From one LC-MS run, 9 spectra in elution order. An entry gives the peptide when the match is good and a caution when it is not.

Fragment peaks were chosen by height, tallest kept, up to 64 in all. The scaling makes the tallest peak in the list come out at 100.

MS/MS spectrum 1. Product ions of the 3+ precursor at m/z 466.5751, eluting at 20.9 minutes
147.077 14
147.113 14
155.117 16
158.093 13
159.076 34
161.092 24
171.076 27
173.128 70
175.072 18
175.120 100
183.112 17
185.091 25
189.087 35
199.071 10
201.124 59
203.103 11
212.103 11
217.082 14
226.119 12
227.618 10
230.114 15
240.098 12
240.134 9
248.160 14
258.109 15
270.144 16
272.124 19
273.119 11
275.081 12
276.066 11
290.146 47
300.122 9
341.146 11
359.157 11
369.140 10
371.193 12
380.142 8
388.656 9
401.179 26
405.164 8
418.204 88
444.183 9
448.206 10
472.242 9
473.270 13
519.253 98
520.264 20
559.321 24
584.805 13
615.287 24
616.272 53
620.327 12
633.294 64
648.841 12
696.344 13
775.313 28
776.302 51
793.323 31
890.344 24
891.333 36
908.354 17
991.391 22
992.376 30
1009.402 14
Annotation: 147.113: y1 +K; 248.160: y2 +T; 473.270: y4 +PQ; 584.805: y11(2+); 620.327: y12(2+) +A; 648.841: y13(2+) +G; 159.076: b2 +TG; 230.114: b3 +A; 212.103: b3-H2O
Matches: {"TGAAQRPN(deam)GAPQTK": "65%"}

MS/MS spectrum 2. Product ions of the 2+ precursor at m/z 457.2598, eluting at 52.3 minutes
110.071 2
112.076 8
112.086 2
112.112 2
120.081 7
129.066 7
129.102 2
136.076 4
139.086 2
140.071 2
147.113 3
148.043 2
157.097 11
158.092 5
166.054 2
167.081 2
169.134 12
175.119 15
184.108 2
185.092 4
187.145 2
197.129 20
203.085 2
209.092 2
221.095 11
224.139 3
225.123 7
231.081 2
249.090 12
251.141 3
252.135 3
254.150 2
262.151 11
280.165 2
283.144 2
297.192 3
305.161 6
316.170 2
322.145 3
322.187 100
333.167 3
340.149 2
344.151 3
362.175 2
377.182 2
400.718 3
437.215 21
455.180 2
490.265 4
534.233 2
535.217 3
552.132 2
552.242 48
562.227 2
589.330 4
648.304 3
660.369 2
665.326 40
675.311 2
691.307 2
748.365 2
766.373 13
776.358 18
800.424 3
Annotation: 175.119: y1 +R; 262.151: y2 +S; 377.182: y3 +D; 490.265: y4 +L; 589.330: y5 +V; 660.369: y6 +A; 800.424: y8 +GT(-h2o); 400.718: y8(2+); 254.150: b3 +LGT(-h2o); 158.092: y1-NH3; 112.086: R-NH3 immonium
Matches: {"LGT(-h2o)AVLDSR": "35%"}

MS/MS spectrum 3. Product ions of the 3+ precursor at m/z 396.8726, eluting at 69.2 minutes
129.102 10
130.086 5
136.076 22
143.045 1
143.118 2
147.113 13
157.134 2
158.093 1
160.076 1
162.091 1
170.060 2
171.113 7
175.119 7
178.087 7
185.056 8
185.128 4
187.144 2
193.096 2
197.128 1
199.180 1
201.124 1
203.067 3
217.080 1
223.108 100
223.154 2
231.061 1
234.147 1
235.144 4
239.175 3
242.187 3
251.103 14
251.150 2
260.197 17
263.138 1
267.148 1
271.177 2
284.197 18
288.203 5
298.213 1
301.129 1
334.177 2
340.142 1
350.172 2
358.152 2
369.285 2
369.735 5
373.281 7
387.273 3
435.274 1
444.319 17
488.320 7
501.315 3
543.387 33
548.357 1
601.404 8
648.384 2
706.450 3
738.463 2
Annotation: 175.119: y1 +R; 288.203: y2 +L; 387.273: y3 +V; 488.320: y4 +T; 601.404: y5 +L; 738.463: y6 +H; 369.735: y6(2+); 231.061: b2 +DD; 158.093: y1-NH3; 271.177: y2-NH3; 203.067: a2; 136.076: Y immonium
Matches: {"DDGYHLTVLR": "98%"}
Calculated monoisotopic mass: 1187.5935 Da
Intensity explained: 18%
Bond coverage: 7 of 9
Specificity: one end was not made by the enzyme

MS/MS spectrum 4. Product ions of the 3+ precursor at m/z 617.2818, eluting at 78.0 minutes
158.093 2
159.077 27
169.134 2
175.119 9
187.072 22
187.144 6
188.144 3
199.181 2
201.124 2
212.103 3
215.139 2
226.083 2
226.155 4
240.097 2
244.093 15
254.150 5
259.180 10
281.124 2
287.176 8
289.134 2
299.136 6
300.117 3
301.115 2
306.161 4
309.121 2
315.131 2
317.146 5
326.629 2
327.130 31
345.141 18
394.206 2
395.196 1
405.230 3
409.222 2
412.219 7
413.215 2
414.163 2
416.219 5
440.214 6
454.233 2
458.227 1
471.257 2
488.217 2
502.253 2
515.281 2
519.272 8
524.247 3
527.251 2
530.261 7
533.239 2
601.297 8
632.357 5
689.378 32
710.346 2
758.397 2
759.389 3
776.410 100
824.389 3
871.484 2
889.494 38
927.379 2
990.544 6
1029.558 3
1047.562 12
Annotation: 175.119: y1 +R; 409.222: y3 +SF; 524.247: y4 +D; 710.346: y6 +SV; 824.389: y7 +N; 212.103: b2 +PN; 326.629: b6(2+); 927.379: b9 +AFG; 158.093: y1-NH3
Matches: {"PNGDHMAFGVNSVDSFR": "85%"}
Calculated monoisotopic mass: 1848.8213 Da
Intensity explained: 6%
Bond coverage: 8 of 16
Specificity: one end was not made by the enzyme

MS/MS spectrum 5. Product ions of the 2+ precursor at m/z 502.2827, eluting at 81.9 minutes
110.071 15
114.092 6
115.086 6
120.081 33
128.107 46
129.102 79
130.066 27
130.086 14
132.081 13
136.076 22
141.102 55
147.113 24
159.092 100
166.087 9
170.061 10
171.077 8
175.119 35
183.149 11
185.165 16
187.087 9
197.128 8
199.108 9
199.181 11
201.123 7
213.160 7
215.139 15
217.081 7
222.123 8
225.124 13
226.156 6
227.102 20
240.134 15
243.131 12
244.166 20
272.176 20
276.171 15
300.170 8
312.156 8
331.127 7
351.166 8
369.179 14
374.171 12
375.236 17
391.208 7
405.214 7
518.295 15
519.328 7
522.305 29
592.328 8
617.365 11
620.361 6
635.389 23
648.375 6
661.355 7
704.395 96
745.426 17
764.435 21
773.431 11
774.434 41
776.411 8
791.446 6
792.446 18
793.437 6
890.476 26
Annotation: 175.119: y1 +R; 375.236: y3 +SL; 522.305: y4 +F; 635.389: y5 +L; 764.435: y6 +E; 240.134: b2 +Q(-nh3)K; 369.179: b3 +E; 222.123: b2-H2O; 351.166: b3-H2O; 120.081: F immonium
Matches: {"Q(-nh3)KELFSLR": "75%"}

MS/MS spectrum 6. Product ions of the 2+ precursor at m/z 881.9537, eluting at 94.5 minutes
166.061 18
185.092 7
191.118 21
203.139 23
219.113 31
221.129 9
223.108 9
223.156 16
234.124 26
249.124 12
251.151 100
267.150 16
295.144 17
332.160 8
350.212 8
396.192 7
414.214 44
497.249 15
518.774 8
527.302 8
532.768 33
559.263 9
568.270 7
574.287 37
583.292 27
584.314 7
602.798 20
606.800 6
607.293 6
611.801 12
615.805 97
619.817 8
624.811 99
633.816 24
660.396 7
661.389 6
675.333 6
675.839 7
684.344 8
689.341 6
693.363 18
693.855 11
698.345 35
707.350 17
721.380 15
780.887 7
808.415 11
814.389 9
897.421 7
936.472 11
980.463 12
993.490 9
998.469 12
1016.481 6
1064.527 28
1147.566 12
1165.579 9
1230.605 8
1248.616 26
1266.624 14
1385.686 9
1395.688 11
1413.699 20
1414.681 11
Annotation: 203.139: y2 +AL; 350.212: y3 +F; 251.151: b2 +LH; 414.214: b3 +Y; 527.302: b4 +I; 584.314: b5 +G; 721.380: b6 +H; 808.415: b7 +S; 936.472: b8 +Q; 993.490: b9 +G; 497.249: b9(2+); 1064.527: b10 +A; 532.768: b10(2+); 1165.579: b11 +T; 583.292: b11(2+); 1266.624: b12 +T; 633.816: b12(2+); 1413.699: b13 +F; 707.350: b13(2+); 780.887: b14(2+) +F; 1147.566: b11-H2O; 574.287: b11-H2O(2+); 1248.616: b12-H2O; 624.811: b12-H2O(2+); 1395.688: b13-H2O; 698.345: b13-H2O(2+); 223.156: a2; 191.118: internal FA-CO; 219.113: internal FA; 221.129: internal TF-CO; 249.124: internal TF; 267.150: internal FF-CO; 295.144: internal FF; 396.192: internal TFF
Matches: {"LHYIGHSQGATTFFAL": "99%"}
Calculated monoisotopic mass: 1761.8839 Da
Intensity explained: 67%
Bond coverage: 13 of 15
Specificity: one end was not made by the enzyme

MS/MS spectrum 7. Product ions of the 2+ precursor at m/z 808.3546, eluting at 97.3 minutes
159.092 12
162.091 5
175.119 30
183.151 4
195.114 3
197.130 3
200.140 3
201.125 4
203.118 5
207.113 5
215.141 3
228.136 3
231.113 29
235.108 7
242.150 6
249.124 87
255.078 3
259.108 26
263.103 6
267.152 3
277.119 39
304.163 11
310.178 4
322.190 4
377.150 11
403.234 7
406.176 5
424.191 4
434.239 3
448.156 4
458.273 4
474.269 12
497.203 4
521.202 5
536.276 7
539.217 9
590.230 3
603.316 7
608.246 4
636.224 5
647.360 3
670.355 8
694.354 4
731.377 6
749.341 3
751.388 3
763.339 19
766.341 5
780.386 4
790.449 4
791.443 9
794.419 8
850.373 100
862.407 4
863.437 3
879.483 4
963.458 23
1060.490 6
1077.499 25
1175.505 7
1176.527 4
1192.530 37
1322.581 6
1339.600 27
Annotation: 175.119: y1 +R; 304.163: y2 +E; 403.234: y3 +V; 474.269: y4 +A; 603.316: y5 +E; 763.339: y6 +C(cam); 850.373: y7 +S; 963.458: y8 +I; 1077.499: y9 +N; 1192.530: y10 +D; 1339.600: y11 +F; 277.119: b2 +(ac)-SF; 424.191: b3 +F; 539.217: b4 +D; 766.341: b6 +NI; 1060.490: y9-NH3; 1175.505: y10-NH3; 1322.581: y11-NH3; 259.108: b2-H2O; 406.176: b3-H2O; 521.202: b4-H2O; 636.224: b5-NH3; 249.124: a2; 200.140: internal NI-CO; 201.125: internal IS; 228.136: internal NI; 235.108: internal FD-CO; 263.103: internal FD; 377.150: internal FDN
Matches: {"(ac)-SFFDNISC(cam)EAVER": "65%"}

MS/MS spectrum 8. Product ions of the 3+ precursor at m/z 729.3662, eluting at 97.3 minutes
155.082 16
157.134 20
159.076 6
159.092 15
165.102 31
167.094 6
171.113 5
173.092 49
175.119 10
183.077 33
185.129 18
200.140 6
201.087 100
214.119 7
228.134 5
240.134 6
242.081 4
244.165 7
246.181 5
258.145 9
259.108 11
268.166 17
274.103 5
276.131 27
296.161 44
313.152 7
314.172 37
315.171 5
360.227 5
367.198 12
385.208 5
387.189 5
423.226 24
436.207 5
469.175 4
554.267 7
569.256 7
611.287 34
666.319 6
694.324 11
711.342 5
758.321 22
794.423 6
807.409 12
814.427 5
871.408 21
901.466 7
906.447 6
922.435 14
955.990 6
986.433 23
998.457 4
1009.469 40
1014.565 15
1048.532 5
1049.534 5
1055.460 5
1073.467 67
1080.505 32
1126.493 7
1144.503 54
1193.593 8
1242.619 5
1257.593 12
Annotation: 246.181: y2 +VK; 360.227: y3 +N; 814.427: y7; 901.466: y8 +S; 1048.532: y9 +F; 1242.619: y10 +H(cam); 906.447: y15(2+); 955.990: y16(2+) +V; 276.131: b2 +FQ; 259.108: b2-NH3; 1049.534: y9 isotope
Matches: {"FQVNIDVQH(cam)FSPDEINVK": "40%"}

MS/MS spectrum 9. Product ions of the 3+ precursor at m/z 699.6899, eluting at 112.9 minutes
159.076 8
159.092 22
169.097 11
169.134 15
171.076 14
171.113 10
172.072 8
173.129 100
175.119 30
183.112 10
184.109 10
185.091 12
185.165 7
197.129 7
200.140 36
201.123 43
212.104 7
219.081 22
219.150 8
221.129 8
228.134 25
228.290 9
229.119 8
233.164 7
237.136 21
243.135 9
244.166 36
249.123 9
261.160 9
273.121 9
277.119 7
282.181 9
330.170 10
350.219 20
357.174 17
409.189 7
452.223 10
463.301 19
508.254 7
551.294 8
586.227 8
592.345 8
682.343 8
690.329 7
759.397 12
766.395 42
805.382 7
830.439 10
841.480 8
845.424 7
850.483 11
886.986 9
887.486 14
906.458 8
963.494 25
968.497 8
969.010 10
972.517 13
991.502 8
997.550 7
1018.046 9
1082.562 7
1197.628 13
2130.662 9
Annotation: 173.129: y3(2+) +VVK; 759.397: y7; 906.458: y8 +F; 963.494: y9 +G; 219.081: a2
Matches: {"DMPAIGLGTYLGFDQNGVVK isolated at M+2": "50%"}

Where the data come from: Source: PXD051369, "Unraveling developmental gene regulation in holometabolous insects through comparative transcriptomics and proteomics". The sample comes from Bombyx mori. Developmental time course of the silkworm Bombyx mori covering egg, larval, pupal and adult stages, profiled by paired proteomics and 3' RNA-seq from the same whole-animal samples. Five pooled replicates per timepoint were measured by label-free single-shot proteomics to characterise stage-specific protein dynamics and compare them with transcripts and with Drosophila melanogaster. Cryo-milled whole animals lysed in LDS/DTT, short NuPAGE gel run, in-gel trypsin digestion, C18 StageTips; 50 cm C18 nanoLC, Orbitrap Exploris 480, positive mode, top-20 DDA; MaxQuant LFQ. Proteolysis: trypsin. MS2 spectra: HCD, acquired on Orbitrap Exploris 480.